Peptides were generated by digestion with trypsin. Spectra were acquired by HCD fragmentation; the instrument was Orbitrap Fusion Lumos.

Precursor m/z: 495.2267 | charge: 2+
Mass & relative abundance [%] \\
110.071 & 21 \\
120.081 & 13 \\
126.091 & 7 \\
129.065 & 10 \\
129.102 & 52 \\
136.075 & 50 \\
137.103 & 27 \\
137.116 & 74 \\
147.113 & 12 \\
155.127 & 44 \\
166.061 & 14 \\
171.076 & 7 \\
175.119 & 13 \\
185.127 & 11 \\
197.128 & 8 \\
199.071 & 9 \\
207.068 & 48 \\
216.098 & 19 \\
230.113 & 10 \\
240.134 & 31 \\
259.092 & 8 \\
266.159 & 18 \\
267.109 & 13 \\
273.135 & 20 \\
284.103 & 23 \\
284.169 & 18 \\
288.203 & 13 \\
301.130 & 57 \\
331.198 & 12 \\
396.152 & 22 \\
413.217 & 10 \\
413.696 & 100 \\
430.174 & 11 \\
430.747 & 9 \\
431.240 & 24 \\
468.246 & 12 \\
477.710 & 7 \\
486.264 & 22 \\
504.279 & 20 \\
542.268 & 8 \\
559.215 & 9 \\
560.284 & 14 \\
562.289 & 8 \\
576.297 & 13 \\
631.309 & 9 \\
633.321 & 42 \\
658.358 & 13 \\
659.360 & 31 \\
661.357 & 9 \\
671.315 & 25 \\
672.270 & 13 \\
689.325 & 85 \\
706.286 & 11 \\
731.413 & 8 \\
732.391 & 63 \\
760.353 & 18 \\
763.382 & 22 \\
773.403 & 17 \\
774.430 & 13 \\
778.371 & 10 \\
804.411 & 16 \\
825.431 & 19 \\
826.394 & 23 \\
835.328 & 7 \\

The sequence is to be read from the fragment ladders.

For the precursor at m/z 495.2267 in charge state 2+, the neutral mass is 988.439 Da.

We read the y series from the C-terminus, starting from water plus a proton (19.018):
y1 155.127: +136.109 = K(+8.01)
y2 284.169: +129.042 = E
y3 431.240: +147.071 = F
y4 560.284: +129.044 = E
y5 689.325: +129.041 = E
y6 826.394: +137.069 = H
Delta mass, final y ion to intact peptide (MH+): 163.05 = Y

From a start of one proton (1.007), the b ions read from the N-terminal end:
b2 301.130: +300.123 = a gap that fits H + Y, or N + W (order open)
b3 430.174: +129.044 = E
b4 559.215: +129.041 = E
b5 706.286: +147.071 = F
b6 835.328: +129.042 = E
Gap between the last b ion and the whole peptide (MH+, less water): 136.11 = K(+8.01)

Record: peptide YHEEFEK[Label:13C(6)15N(2)], matched; mass 988.438 Da, calculated.

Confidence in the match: confident
Ions assigned: {"413.70": "y(6)++", "689.33": "y(5)+", "137.12": "y(1)-H2O+", "301.13": "b(2)+", "136.08": "imm Y", "155.13": "y(1)+", "671.32": "y(5)-H2O+", "431.24": "y(3)+", "826.39": "y(6)+", "396.15": "internal HEE", "110.07": "imm H", "273.14": "a(2)+", "284.17": "y(2)+", "266.16": "y(2)-H2O+", "560.28": "y(4)+", "120.08": "imm F", "706.29": "b(5)+", "430.17": "b(3)+", "559.22": "b(4)+", "542.27": "y(4)-H2O+", "835.33": "b(6)+"}